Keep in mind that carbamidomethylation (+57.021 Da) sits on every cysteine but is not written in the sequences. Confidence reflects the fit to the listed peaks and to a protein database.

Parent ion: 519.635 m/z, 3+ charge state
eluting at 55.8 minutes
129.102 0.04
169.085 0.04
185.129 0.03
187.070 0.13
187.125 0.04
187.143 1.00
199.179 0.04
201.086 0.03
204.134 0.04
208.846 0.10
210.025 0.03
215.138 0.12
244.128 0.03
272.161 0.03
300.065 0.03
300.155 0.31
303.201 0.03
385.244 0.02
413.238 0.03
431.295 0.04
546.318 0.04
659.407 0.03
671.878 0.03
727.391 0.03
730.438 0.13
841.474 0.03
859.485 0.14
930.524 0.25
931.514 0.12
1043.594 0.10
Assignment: TIGELIAEALDKVGK
How sure: almost certain
Modifications: none | Molecular formula: C69H121N17O23 | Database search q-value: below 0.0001 | Source protein: Chaperonin GroEL (groEL, A0A9R0UDX7) | Residues: 155-169 | Precursor neutral mass: 1555.883 Da | Order not shown by the fragments: T1-I2, E4-L5, G14-K15
Fragment assignments: 204.134 is y2 +GK; 303.201 is y3 +V; 431.295 is y4 +K; 546.318 is y5 +D; 659.407 is y6 +L; 730.438 is y7 +A; 859.485 is y8 +E; 930.524 is y9 +A; 1043.594 is y10 +I; 671.878 is y13 2+ +GEL; 215.138 is b2 +TI; 272.161 is b3 +G; 129.102 is y1-H2O; 841.474 is y8-H2O; 187.143 is a2; 185.129 is int IA; 187.070 is int GE; 201.086 is int AE; 244.128 is int DK; 300.155 is int IGE; 413.238 is int IGEL

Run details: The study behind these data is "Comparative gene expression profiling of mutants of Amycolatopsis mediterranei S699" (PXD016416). Source species: Amycolatopsis mediterranei S699. Conditions of this sample: material: cells. The peptides come from proteins digested with trypsin. Instrument used: Q Exactive.